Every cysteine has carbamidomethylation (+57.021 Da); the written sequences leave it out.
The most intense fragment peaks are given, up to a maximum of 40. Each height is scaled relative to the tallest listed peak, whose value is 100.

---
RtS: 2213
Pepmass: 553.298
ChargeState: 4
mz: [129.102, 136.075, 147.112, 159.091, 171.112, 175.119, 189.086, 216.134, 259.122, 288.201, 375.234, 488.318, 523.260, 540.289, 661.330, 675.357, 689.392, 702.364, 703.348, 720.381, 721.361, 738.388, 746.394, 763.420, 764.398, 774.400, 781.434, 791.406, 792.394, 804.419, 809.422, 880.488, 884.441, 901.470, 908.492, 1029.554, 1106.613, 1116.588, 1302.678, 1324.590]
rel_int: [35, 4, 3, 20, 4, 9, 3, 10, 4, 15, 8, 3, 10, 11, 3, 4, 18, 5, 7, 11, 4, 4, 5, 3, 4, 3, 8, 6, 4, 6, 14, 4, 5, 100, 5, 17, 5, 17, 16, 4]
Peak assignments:
901.470: y8
159.091: imm(W)
689.392: y6
1116.588: y10
1302.678: y11
288.201: y2
809.422: b8
540.289: b5
720.381: b7-H2O
216.134: int. SK
523.260: b5-NH3
175.119: y1
375.234: y3
781.434: a8
804.419: y7
791.406: b8-H2O
884.441: y8-NH3
908.492: b9
721.361: b7-NH3
738.388: b7
792.394: b8-NH3
171.112: int. AV
488.318: y4
First choice: QGRPTPTAVWSKPDSNLSIR
Confidence: 0.99
Could also be: none
Mods: none
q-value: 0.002
Protein match: Titin (Ttn, A2ASS6)
Taxon: Mus musculus
Specificity: one end was not made by the enzyme

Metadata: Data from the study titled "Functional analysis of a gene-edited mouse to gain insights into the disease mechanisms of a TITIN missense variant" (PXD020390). Derived from Mus musculus. Recorded for this sample: material: heart. Digested with trypsin. Instrument = Q Exactive.